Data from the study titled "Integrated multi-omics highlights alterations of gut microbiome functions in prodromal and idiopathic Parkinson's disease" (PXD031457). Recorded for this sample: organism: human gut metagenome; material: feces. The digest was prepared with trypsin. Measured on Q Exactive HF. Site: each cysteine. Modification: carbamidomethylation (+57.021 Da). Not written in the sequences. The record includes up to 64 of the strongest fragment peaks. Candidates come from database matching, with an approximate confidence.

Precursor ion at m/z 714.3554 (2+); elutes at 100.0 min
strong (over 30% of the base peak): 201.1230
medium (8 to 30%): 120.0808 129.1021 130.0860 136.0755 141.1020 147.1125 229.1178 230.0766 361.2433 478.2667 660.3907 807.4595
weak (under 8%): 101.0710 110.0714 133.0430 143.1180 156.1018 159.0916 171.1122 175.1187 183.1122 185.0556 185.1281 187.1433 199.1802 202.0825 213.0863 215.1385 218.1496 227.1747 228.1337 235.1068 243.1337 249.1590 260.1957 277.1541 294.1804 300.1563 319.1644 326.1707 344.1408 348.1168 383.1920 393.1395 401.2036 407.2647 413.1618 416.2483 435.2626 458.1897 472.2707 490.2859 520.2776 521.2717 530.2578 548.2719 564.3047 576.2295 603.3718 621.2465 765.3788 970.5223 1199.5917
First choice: DIDNYFGLETLK - secure, 99%
Calculated monoisotopic mass: 1426.6980 Da
Share of listed intensity explained: 70%
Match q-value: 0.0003
Residues whose order the peaks leave open: D1-I2
Interpreted peaks: 147.1125 -> y1 | 260.1957 -> y2 | 361.2433 -> y3 | 490.2859 -> y4 | 603.3718 -> y5 | 660.3907 -> y6 | 807.4595 -> y7 | 970.5223 -> y8 | 1199.5917 -> y10 | 229.1178 -> b2 | 344.1408 -> b3 | 458.1897 -> b4 | 621.2465 -> b5 | 129.1021 -> y1-H2O | 130.0860 -> y1-NH3 | 472.2707 -> y4-H2O | 201.1230 -> a2 | 143.1180 -> int. GL-CO | 171.1122 -> int. GL | 187.1433 -> int. TL-CO | 202.0825 -> int. DN-CO | 215.1385 -> int. TL | 230.0766 -> int. DN | 243.1337 -> int. LE | 300.1563 -> int. GLE | 393.1395 -> int. DNY | 401.2036 -> int. GLET | 120.0808 -> F immonium | 136.0755 -> Y immonium